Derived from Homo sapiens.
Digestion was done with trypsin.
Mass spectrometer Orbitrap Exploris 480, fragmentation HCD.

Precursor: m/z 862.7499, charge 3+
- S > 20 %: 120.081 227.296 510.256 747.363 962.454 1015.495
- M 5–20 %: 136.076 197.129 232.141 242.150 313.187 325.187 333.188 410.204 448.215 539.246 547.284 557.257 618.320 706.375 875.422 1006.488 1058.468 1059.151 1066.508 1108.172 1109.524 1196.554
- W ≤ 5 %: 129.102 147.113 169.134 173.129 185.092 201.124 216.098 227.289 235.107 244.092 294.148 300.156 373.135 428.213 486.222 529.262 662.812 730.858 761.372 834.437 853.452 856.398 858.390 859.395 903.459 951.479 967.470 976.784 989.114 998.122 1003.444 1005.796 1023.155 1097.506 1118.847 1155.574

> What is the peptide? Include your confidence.
GALADEPPSLDPVQSFSQEAVDTGR (0.99)

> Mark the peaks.
232.14: y2 +GR | 333.19: y3 +T | 448.22: y4 +D | 547.28: y5 +V | 618.32: y6 +A | 747.36: y7 +E | 875.42: y8 +Q | 962.45: y9 +S | 1109.52: y10 +F | 1196.55: y11 +S | 662.81: y12(2+) +Q | 1015.50: y19(2+) | 242.15: b3 +GAL | 313.19: b4 +A | 428.21: b5 +D | 557.26: b6 +E | 951.48: b10 | 1066.51: b11 +D | 216.10: y4-NH3(2+) | 858.39: y8-NH3 | 1006.49: y19-H2O(2+) | 410.20: b5-H2O | 539.25: b6-H2O | 529.26: a6 | 169.13: int. PV-CO | 173.13: int. SL-CO | 185.09: int. PS | 197.13: int. PV | 201.12: int. SL | 235.11: int. SF | 300.16: int. LAD | 325.19: int. PVQ | 510.26: int. PPSLD | 120.08: imm. F

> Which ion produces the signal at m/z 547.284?
Ion: y5. m/z: 547.284. Corresponds to the last 5 residues (VDTGR), charge 1+.